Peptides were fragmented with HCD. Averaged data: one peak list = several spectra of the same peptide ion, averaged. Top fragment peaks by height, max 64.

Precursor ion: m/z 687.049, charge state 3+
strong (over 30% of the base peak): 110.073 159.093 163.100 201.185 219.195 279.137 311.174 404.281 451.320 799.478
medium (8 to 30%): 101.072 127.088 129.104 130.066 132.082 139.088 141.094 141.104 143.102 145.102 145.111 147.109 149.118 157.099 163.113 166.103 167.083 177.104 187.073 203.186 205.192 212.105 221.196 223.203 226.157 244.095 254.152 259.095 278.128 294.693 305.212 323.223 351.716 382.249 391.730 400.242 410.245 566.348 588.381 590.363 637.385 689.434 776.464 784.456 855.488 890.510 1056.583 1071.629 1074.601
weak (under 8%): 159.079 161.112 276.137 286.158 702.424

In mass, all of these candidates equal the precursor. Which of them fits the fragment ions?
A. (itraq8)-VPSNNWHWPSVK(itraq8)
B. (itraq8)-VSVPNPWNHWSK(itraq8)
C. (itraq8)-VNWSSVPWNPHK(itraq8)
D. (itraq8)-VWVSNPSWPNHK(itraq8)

(D)
In terms of matched b and y ions, the counts are 5 for A, 4 for B, 8 for C and 13 for D.

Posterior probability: 99%
Peak identities:
- y1, 451.320
- y2, 588.381
- y2^2, 294.693
- y3, 702.424
- y3^2, 351.716
- y4, 799.478
- y4^2, 400.242
- b1, 404.281
- b2, 590.363
- b3, 689.434
- b4, 776.464
- b5, 890.510
- b7, 1074.601
- y4-NH3^2, 391.730
- b7-H2O, 1056.583
- Imm-H, 110.073
- Imm-W, 159.093
- intact tag, 305.212